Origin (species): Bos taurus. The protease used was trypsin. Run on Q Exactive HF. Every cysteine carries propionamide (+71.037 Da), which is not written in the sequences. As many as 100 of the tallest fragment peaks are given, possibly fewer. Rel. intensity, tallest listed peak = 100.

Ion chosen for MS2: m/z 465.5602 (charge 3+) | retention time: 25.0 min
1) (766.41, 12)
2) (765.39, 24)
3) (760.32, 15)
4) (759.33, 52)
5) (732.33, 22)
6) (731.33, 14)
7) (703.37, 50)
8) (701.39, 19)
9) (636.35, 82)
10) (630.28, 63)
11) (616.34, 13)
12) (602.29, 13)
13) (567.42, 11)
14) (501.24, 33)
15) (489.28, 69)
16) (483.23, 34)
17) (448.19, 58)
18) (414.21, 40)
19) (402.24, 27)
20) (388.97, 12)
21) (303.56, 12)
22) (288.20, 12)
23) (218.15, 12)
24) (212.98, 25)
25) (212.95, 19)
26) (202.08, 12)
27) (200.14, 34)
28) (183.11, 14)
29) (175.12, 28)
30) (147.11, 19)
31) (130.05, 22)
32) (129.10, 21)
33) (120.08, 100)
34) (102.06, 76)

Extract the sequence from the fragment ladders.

Precursor m/z 465.5602, charge 3+, neutral mass 1393.659 Da.

We read the y series from the C-terminus, starting from water plus a proton (19.018):
y1 175.12: +156.10 = R
y2 288.20: +113.08 = L/I
y3 402.24: +114.04 = N
y4 489.28: +87.04 = S
y5 636.35: +147.07 = F
y6 765.39: +129.04 = E
The last y ion falls 629.28 short of MH+, which corresponds to an unassigned stretch

Series: b; read from: N-terminus; start: a proton (1.007):
b(n) 414.21: +413.20 = an unassigned stretch
b(n) 501.24: +87.03 = S
b(n) 630.28: +129.04 = E
b(n) 759.33: +129.05 = E

What the steps support is {413.20}SEEFSNLR; they leave the rest open. I and L are not distinguished.

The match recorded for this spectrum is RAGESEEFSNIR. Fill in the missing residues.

Gap 413.20 -> RAGE (413.202)
Peptide mass: 1393.659 Da (calculated).

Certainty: 99%
Marked peaks:
mz,ion
120.08,immonium F
636.35,y5
102.06,immonium E
489.28,y4
630.28,b6
759.33,b7
414.21,b4
483.23,b5-H2O
501.24,b5
175.12,y1
402.24,y3
765.39,y6
731.33,a7
602.29,a6
202.08,internal-SN
288.20,y2